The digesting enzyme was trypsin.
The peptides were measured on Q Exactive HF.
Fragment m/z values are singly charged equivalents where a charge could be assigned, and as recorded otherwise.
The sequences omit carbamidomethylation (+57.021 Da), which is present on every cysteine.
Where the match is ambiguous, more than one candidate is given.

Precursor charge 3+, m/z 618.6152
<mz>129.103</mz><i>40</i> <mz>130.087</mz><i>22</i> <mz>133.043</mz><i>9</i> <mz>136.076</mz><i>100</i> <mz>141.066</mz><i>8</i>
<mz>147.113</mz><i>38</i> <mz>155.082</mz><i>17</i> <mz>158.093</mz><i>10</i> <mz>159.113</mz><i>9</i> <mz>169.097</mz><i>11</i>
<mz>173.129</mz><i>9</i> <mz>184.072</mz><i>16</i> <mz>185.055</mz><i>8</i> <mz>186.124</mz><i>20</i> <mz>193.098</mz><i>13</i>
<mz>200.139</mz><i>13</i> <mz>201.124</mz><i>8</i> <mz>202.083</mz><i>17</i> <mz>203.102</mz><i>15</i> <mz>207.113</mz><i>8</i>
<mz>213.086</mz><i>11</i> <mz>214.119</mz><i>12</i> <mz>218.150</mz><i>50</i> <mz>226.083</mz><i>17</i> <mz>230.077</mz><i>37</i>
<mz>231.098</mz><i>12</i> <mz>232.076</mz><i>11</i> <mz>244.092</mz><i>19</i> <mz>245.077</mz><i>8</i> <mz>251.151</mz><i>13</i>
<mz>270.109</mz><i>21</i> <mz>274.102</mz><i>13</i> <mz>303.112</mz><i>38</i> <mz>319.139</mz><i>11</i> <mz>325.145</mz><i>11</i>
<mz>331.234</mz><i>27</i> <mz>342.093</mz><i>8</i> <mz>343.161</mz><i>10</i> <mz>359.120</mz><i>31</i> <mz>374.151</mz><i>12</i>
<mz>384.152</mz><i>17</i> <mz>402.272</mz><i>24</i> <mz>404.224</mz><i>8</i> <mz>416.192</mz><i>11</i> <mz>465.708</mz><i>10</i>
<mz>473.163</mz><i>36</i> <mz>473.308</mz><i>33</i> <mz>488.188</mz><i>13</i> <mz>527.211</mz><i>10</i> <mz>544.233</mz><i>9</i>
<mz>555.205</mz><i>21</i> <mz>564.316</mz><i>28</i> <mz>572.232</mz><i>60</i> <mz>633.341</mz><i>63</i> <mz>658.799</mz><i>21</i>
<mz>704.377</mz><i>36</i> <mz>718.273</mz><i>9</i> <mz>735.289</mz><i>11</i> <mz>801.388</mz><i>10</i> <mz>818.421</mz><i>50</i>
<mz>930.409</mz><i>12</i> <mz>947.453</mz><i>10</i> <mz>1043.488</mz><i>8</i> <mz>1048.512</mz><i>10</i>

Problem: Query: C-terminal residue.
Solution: That is lysine (K).

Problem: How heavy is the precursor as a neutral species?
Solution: With 1.00728 as the proton mass, (m/z − 1.00728) × 3 = 1852.824 Da.

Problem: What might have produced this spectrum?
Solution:
- NDENVYATENACAAIAK (0.99)

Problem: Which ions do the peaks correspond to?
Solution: y1-H2O+ 129.10 | y1-NH3+ 130.09 | Imm-C(cam) 133.04 | Imm-Y 136.08 | y1+ 147.11 | int(NV-CO) 186.12 | y2-H2O+ 200.14 | y2-NH3+ 201.12 | a2+ 202.08 | int(TE-CO) 203.10 | int(TE-H2O) 213.09 | int(NV) 214.12 | y2+ 218.15 | int(EN-H2O) 226.08 | b2+ 230.08 | int(TE) 231.10 | int(AC) 232.08 | int(EN) 244.09 | int(DE) 245.08 | int(ACA) 303.11 | y3+ 331.23 | b3-NH3+ 342.09 | int(ENV) 343.16 | b3+ 359.12 | int(ACAA) 374.15 | y4+ 402.27 | b4+ 473.16 | y5+ 473.31 | a5+ 544.23 | b5-NH3+ 555.21 | b5+ 572.23 | y6+ 633.34 | y7+ 704.38 | b6-NH3+ 718.27 | b6+ 735.29 | y8-NH3+ 801.39 | y8+ 818.42 | y10+ 1048.51

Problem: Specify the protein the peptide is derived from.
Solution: Importin N-terminal domain-containing protein (BJF96_g9020, A0AA45AI77), residues 967 to 983; number of other genes with the same peptide: 1.

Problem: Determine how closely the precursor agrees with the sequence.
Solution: The m/z should be 618.6160 in theory, so the error is -1.3 ppm.

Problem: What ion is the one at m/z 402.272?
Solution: The ion observed at m/z 402.272 is y4+. It represents the last 4 residues (AIAK), charge 1+.

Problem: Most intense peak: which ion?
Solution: The identity of the m/z 136.076 peak is Imm-Y: the immonium ion of tyrosine.